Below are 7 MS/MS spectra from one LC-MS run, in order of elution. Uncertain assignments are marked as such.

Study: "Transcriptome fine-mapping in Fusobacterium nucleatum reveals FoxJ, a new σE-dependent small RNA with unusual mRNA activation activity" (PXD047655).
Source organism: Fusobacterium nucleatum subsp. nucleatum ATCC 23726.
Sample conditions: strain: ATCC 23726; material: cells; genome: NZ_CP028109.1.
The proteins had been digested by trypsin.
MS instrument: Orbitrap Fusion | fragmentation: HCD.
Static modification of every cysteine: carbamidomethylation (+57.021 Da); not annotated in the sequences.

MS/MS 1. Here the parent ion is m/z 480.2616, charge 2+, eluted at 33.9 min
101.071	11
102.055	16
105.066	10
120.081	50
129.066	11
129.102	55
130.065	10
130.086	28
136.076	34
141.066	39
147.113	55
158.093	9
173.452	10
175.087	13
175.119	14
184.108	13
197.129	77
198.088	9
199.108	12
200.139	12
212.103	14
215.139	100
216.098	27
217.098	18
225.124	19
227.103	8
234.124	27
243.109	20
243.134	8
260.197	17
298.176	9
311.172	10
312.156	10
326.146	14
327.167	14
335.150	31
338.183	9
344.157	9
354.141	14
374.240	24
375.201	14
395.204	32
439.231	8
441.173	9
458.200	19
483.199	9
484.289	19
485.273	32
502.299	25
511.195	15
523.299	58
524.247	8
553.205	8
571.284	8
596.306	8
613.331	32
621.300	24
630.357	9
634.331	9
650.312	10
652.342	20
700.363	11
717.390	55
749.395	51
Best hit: ELSQQNIK, probability 98%
Residues the ladder does not order: E1-L2
Matched peaks: a2 at 215.14 | y6 at 717.39 | y1 at 147.11 | y1-H2O at 129.10 | y4-NH3 at 485.27 | y5-NH3 at 613.33 | y1-NH3 at 130.09 | y4 at 502.30 | y3 at 374.24 | b2-H2O at 225.12 | int. SQQN at 458.20 | y4-H2O at 484.29 | y2 at 260.20 | a1 at 102.06 | int. SQQ-H2O at 326.15 | y6-NH3 at 700.36 | imm(Q) at 101.07 | b3-H2O at 312.16 | int. SQQ at 344.16 | y5 at 630.36 | b2 at 243.13

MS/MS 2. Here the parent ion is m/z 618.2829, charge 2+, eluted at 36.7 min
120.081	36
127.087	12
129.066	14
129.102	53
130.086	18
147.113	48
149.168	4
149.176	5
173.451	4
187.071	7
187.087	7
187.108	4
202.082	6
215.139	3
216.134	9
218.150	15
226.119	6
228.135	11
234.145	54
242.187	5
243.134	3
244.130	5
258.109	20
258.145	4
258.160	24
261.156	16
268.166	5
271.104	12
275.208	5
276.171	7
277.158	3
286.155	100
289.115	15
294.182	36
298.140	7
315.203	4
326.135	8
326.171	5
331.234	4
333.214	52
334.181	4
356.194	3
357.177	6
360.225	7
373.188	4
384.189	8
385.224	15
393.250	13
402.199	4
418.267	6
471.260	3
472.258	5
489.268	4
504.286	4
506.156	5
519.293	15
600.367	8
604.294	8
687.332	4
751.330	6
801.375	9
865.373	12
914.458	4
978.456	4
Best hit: no confident match

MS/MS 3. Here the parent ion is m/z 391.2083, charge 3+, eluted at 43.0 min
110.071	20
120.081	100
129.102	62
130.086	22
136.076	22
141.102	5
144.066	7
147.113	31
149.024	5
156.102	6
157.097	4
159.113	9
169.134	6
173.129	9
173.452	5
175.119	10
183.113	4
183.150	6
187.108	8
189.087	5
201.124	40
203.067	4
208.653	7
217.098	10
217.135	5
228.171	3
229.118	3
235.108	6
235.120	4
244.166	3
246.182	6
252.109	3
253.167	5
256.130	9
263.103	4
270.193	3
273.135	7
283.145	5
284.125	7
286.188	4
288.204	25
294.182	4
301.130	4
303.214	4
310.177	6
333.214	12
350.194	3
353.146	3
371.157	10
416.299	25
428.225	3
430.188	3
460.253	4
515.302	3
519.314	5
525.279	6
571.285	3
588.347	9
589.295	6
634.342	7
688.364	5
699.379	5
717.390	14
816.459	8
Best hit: DKVNNKYYK, probability 50%
Matched peaks: y1-H2O at 129.10 | y1 at 147.11 | imm(Y) at 136.08 | y1-NH3 at 130.09 | y2 at 310.18 | b6 at 699.38 | b6^2 at 350.19 | b5 at 571.29
Likely interfering peptide: DIKVEGDLRK, charge 3, m/z 391.56; its peaks: b2 at 229.12 | y2 at 303.21 | y3 at 416.30 | y5 at 588.35 | y6 at 717.39 | y7 at 816.46

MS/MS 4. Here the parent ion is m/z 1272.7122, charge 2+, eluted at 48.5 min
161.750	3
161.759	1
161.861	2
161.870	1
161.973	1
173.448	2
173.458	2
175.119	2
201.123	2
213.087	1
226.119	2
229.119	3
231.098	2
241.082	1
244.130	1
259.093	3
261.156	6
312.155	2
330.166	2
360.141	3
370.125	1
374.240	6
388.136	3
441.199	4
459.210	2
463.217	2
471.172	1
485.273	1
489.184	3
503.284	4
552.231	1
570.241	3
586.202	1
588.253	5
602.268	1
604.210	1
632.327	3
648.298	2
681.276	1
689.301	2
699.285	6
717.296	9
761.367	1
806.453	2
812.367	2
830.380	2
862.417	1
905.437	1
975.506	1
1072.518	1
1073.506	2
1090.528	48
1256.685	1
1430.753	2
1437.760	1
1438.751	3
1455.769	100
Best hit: no peptide assigned

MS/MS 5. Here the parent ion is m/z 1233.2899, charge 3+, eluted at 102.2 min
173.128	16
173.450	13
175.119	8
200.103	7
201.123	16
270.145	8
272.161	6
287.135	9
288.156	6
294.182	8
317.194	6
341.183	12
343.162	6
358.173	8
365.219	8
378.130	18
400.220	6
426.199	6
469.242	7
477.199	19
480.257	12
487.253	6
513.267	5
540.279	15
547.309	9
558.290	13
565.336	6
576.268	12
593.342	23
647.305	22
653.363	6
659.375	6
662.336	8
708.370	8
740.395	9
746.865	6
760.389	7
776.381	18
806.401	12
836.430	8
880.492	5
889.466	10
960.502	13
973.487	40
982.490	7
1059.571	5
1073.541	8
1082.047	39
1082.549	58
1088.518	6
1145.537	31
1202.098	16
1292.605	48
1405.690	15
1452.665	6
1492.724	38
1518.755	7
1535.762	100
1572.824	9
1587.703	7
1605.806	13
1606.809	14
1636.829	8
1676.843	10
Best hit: no reliable match

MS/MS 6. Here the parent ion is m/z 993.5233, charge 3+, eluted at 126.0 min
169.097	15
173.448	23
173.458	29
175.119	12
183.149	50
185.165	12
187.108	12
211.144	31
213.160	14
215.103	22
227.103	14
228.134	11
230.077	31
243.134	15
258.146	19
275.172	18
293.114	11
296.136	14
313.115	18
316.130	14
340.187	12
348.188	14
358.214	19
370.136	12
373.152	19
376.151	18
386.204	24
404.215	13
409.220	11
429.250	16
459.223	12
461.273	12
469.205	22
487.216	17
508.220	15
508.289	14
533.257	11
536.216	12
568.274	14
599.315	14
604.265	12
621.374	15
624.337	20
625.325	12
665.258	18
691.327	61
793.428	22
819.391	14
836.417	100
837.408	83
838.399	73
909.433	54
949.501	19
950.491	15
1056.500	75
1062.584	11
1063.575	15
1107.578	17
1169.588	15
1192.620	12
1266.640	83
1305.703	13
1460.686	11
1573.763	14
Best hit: none found

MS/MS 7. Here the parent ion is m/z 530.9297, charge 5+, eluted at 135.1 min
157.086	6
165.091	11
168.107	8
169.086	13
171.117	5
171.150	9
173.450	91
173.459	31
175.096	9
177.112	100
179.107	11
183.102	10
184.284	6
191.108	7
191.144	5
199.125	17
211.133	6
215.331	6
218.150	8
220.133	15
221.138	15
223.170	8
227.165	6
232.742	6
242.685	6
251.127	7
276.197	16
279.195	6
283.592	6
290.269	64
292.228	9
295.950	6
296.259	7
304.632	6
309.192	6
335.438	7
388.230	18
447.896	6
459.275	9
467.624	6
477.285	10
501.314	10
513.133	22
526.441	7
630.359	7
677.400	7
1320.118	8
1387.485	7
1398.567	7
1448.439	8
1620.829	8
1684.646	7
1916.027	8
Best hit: not identified